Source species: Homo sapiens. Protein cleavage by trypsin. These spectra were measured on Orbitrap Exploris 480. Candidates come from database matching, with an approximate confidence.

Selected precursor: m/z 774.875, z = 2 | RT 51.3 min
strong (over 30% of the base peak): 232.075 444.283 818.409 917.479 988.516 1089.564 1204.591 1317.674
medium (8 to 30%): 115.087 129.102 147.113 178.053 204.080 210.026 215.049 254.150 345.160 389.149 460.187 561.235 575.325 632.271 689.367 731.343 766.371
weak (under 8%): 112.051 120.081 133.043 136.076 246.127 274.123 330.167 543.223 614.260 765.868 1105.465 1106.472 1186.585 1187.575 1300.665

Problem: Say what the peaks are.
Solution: 147.113 -> y1 +K | 444.283 -> y4 +PSL | 575.325 -> y5 +M | 689.367 -> y6 +N | 818.409 -> y7 +E | 917.479 -> y8 +V | 988.516 -> y9 +A | 1089.564 -> y10 +T | 1204.591 -> y11 +D | 1317.674 -> y12 +L | 232.075 -> b2 +AC[+57.0215] | 345.160 -> b3 +L | 460.187 -> b4 +D | 561.235 -> b5 +T | 632.271 -> b6 +A | 731.343 -> b7 +V | 1105.465 -> b10 +ENM | 129.102 -> y1-18 | 1186.585 -> y11-18 | 543.223 -> b5-18 | 614.260 -> b6-18 | 204.080 -> a2 | 765.868 -> prec-18^2 | 246.127 -> int(C[+57.0215]L-28) | 274.123 -> int(C[+57.0215]L) | 330.167 -> int(LDT) | 389.149 -> int(C[+57.0215]LD) | 133.043 -> C(cam) immonium | 766.371 -> prec-18^2 iso1 | 1106.472 -> b10 iso1

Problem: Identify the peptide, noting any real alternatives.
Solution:
#1 AC[+57.0215]LDTAVENMPSLK, 0.99

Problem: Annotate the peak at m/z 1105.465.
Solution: At m/z 1105.465 the ion is b10, which denotes the first 10 residues (ACLDTAVENM), charge 1+.

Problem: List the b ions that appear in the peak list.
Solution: b2, b3, b4, b5, b6, b7 and b10.